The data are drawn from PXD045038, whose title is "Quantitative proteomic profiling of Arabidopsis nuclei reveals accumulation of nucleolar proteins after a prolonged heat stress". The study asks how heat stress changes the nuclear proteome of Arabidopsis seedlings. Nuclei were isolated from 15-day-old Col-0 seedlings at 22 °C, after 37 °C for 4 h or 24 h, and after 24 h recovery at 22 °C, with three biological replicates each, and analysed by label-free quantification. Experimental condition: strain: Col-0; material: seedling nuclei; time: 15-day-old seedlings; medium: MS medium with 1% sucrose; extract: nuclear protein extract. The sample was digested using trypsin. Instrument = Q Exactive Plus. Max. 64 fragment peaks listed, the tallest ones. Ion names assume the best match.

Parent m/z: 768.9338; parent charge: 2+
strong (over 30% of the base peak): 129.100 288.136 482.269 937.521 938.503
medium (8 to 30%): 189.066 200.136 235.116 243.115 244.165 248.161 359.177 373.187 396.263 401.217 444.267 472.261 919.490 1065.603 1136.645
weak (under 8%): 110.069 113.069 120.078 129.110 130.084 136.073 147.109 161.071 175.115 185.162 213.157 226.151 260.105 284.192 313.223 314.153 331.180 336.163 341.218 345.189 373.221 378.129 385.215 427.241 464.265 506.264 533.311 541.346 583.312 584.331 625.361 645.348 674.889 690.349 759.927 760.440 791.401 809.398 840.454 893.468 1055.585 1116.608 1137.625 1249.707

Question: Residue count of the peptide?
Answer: Number of residues: 15.

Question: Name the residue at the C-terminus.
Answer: Lysine [K].

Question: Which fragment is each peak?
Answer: 248.161 y2 +TK; 385.215 y3 +H; 482.269 y4 +P; 583.312 y5 +T; 840.454 y8 +GSI; 937.521 y9 +P; 1065.603 y10 +K; 533.311 y10++; 1136.645 y11 +A; 1249.707 y12 +L; 625.361 y12++; 674.889 y13++ +V; 189.066 b2 +GM; 288.136 b3 +V; 401.217 b4 +L; 472.261 b5 +A; 1055.585 b11; 645.348 b13++ +PH; 129.100 y1-H2O; 130.084 y1-NH3; 464.265 y4-H2O; 919.490 y9-H2O; 161.071 a2; 373.221 a4; 759.927 p-H2O++; 185.162 internal-VL-CO; 213.157 internal-VL; 235.116 internal-PH; 313.223 internal-LAK; 336.163 internal-TPH; 110.069 imm. H

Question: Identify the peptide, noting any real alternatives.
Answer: GMVLAKPGSITPHTK
Estimated confidence: almost certain

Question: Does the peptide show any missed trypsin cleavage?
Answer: No, none.